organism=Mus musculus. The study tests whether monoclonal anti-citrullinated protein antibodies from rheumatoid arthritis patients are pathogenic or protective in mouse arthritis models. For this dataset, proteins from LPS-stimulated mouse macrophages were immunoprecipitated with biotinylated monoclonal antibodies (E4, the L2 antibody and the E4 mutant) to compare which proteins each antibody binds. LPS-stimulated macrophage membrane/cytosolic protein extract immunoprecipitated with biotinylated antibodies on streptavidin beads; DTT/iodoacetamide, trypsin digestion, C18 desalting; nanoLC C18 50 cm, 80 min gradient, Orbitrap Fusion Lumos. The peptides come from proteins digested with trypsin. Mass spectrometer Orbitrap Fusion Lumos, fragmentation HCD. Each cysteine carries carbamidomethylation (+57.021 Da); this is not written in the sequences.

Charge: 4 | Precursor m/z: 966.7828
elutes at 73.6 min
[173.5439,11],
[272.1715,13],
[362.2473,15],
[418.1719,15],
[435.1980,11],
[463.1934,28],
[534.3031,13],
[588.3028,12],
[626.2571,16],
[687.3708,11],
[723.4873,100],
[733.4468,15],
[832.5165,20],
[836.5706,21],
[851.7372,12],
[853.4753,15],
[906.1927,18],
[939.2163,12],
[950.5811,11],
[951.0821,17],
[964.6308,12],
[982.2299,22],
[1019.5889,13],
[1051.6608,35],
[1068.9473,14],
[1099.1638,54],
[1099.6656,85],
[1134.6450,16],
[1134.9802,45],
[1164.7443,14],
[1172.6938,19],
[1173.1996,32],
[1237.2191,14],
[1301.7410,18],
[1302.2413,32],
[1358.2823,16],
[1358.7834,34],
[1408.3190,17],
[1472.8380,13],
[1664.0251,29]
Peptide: FSNNPTFLEVLEEFPSLHVPAAFLLSQLPILKPR
Reliability: 0.90
Alternatives: none
Precursor mass error: -0.1 ppm
Explained intensity: 81%
Bond coverage: 15 of 33
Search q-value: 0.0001
Protein: Nitric oxide synthase, inducible (Nos2, P29477)
Species: Mus musculus
Fragment annotation:
[173.5439,11] none,
[272.1715,13] y2,
[362.2473,15] y6²⁺,
[418.1719,15] none,
[435.1980,11] a4,
[463.1934,28] b4,
[534.3031,13] int PSLHV,
[588.3028,12] int PTFLE,
[626.2571,16] none,
[687.3708,11] int PTFLEV,
[723.4873,100] y6,
[733.4468,15] none,
[832.5165,20] y15²⁺,
[836.5706,21] y7,
[851.7372,12] none,
[853.4753,15] none,
[906.1927,18] none,
[939.2163,12] none,
[950.5811,11] y17²⁺,
[951.0821,17] y17²⁺ iso1,
[964.6308,12] y8,
[982.2299,22] none,
[1019.5889,13] y27³⁺,
[1051.6608,35] y9,
[1068.9473,14] none,
[1099.1638,54] y20²⁺,
[1099.6656,85] y20²⁺ iso1,
[1134.6450,16] y30³⁺,
[1134.9802,45] y30³⁺ iso1,
[1164.7443,14] y10,
[1172.6938,19] y21²⁺,
[1173.1996,32] y21²⁺ iso1,
[1237.2191,14] y22²⁺,
[1301.7410,18] y23²⁺,
[1302.2413,32] y23²⁺ iso1,
[1358.2823,16] y24²⁺,
[1358.7834,34] y24²⁺ iso1,
[1408.3190,17] none,
[1472.8380,13] none,
[1664.0251,29] y15